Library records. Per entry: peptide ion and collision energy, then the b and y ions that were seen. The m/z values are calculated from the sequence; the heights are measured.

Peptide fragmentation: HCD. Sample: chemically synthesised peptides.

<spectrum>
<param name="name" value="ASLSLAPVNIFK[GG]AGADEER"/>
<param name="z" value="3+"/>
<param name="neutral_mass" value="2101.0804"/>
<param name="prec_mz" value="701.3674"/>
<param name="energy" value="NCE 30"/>
<mz>159.076 175.119 272.160 304.162 359.193 433.204 472.277 495.236 543.314 548.231 568.770 619.268 625.312 676.290 678.388 682.334 731.868 747.327 780.394 815.913 835.449 872.455 915.971 972.513 989.465 1136.533 1249.617 1363.660 1462.729 1559.781</mz>
<i>9 5 10 7 12 8 4 4 5 6 8 6 3 39 1 12 3 48 100 56 2 6 12 1 22 34 8 10 2 5</i>
<assignment>"b2" "y1" "b3" "y2" "b4" "y3" "b5" "y8^2" "b6" "y4" "y9^2" "y5" "y10^2" "y6" "b12^2" "y11^2" "y12^2" "y7" "y13^2" "y14^2" "b16^2" "y15^2" "y16^2" "y17^2" "y8" "y9" "y10" "y11" "y12" "y13"</assignment>
</spectrum>

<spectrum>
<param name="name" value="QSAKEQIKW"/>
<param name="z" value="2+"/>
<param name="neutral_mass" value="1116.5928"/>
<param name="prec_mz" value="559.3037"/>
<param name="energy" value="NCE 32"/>
<mz>205.097 216.098 287.135 333.192 415.230 416.240 446.276 451.758 457.259 495.274 544.273 574.335 672.331 703.377 785.415 831.472 902.509 913.510 989.541</mz>
<i>67 21 11 100 4 8 12 6 27 14 22 8 21 16 38 13 27 6 16</i>
<assignment>"y1" "b2" "b3" "y2" "b4" "y6^2" "y3" "y7^2" "b8^2" "y8^2" "b5" "y4" "b6" "y5" "b7" "y6" "y7" "b8" "y8"</assignment>
</spectrum>

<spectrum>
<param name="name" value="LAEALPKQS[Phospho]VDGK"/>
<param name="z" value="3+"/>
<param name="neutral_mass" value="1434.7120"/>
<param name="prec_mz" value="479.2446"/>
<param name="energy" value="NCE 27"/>
<mz>147.113 185.128 204.134 314.171 319.161 385.208 418.230 469.721 526.263 561.781 626.303 661.821 938.434</mz>
<i>44 87 65 25 11 27 9 100 32 36 51 85 53</i>
<assignment>"y1" "b2" "y2" "b3" "y3" "b4" "y4" "y8^2" "y9^2" "y10^2" "y11^2" "y12^2" "y8"</assignment>
</spectrum>

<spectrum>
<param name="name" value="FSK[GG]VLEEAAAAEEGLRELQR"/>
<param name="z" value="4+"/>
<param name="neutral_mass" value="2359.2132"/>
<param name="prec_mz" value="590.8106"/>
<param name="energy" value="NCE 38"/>
<mz>175.119 235.108 303.178 409.724 416.262 436.259 474.245 477.246 500.780 545.304 565.302 576.314 600.820 636.339 671.857 689.398 707.376 771.897 818.441 836.418 892.961 942.495 947.483 1018.520</mz>
<i>17 4 3 2 7 20 2 5 22 8 22 8 72 100 92 9 50 28 11 13 7 5 6 3</i>
<assignment>"y1" "b2" "y2" "b6^2" "y3" "y7^2" "b7^2" "b3" "y8^2" "y4" "y9^2" "b4" "y10^2" "y11^2" "y12^2" "b5" "y13^2" "y14^2" "b6" "y15^2" "y16^2" "y17^2" "b7" "b8"</assignment>
</spectrum>

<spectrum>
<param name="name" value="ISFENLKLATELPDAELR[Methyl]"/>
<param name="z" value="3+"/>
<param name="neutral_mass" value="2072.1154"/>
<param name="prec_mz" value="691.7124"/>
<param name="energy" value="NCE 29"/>
<mz>189.135 201.123 302.219 357.693 414.235 502.298 591.277 617.325 623.838 685.388 704.361 714.378 741.930 798.951 827.462 832.456 863.473 937.007 945.540 956.505 980.523 1016.578 1057.552 1117.625 1128.589 1241.674 1246.668 1359.752</mz>
<i>2 7 3 41 4 12 3 10 3 3 4 100 2 2 11 2 4 8 4 4 10 4 5 2 4 3 11 3</i>
<assignment>"y1" "b2" "y2" "y6^2" "y7^2" "y4" "b5" "y5" "b11^2" "y12^2" "b6" "y6" "y13^2" "y14^2" "y7" "b7" "y15^2" "y16^2" "b8" "y8" "y17^2" "b9" "y9" "b10" "y10" "y11" "b11" "b12"</assignment>
</spectrum>

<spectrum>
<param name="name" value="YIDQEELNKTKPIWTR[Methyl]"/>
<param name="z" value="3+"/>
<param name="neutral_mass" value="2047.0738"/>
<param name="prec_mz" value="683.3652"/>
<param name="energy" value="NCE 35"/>
<mz>189.135 277.155 290.182 343.703 392.182 407.750 476.262 522.322 579.343 589.346 635.885 686.398 700.406 764.928 814.493 828.957 886.471 915.541 943.013 1043.636 1157.679 1270.763 1399.806</mz>
<i>15 16 4 5 6 1 15 2 7 6 10 100 14 16 23 13 59 42 11 17 19 6 1</i>
<assignment>"y1" "b2" "y2" "y5^2" "b3" "y6^2" "y3" "y8^2" "y9^2" "y4" "y10^2" "y5" "y11^2" "y12^2" "y6" "y13^2" "y14^2" "y7" "y15^2" "y8" "y9" "y10" "y11"</assignment>
</spectrum>

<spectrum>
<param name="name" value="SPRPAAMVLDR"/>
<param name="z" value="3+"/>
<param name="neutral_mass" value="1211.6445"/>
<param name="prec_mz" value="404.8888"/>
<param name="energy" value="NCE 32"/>
<mz>175.119 202.119 219.627 251.653 255.145 290.146 290.664 341.193 403.230 502.298 509.283 514.787 563.313 580.320 633.339 704.376 711.361 810.429 872.466</mz>
<i>64 2 2 2 4 24 2 16 96 79 32 2 7 100 19 4 47 3 2</i>
<assignment>"y1" "y3^2" "b4^2" "y4^2" "b5^2" "y2" "b6^2" "b3" "y3" "y4" "b5" "y9^2" "y10^2" "b6" "y5" "y6" "b7" "b8" "y8"</assignment>
</spectrum>

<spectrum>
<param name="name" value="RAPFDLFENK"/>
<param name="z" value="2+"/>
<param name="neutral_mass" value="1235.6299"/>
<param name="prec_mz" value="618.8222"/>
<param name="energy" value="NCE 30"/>
<mz>147.113 261.156 350.692 390.198 424.227 472.267 537.267 587.294 650.351 700.378 847.446 976.489 1009.499 1090.532</mz>
<i>42 80 4 14 6 8 12 82 24 69 58 100 7 28</i>
<assignment>"y1" "y2" "b6^2" "y3" "b7^2" "b4" "y4" "b5" "y5" "b6" "b7" "b8" "y8" "b9"</assignment>
</spectrum>